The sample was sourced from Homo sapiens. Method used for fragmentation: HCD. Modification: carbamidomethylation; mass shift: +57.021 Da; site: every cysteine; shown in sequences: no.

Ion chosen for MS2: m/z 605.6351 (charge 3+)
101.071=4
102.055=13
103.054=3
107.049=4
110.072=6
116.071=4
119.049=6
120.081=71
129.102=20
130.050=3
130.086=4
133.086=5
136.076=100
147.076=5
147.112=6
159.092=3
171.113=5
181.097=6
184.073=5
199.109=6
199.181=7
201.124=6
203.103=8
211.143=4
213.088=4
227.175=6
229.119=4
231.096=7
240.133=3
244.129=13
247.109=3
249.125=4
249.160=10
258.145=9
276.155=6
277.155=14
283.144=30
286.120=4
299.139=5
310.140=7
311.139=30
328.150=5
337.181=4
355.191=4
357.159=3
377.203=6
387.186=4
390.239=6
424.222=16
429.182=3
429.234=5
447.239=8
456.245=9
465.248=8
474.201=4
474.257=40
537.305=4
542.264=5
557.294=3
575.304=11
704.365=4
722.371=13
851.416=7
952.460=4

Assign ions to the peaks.
- 136.076: Imm-Y
- 120.081: Imm-F
- 474.257: y4
- 311.139: b2
- 283.144: a2
- 129.102: y1-H2O
- 424.222: b3
- 277.155: internal YL
- 722.371: y6
- 102.055: Imm-E
- 575.304: y5
- 249.160: internal YL-CO
- 456.245: y4-H2O
- 258.145: y2-H2O
- 203.103: internal TE-CO
- 310.140: internal PTE-H2O
- 199.181: internal LL-CO
- 231.096: internal TE
- 851.416: y7
- 377.203: y3
- 390.239: internal YLL
- 199.109: internal TP
- 181.097: internal TP-H2O
- 276.155: y2
- 227.175: internal LL
- 147.112: y1
- 171.113: internal TP-CO
- 328.150: internal PTE
- 952.460: y8
- 249.125: internal FT
- 537.305: b4
- 213.088: internal TE-H2O
- 229.119: y4-NH3++
- 130.086: y1-NH3
- 704.365: y6-H2O
- 557.294: y5-H2O

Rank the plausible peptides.
FYLLYYTEFTPTEK (firm)

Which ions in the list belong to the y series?
y1, y2, y3, y4, y5, y6, y7 and y8.

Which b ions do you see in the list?
b2, b3 and b4.

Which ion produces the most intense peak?
The ion Imm-Y gives the peak at m/z 136.076; it corresponds to the immonium ion of tyrosine.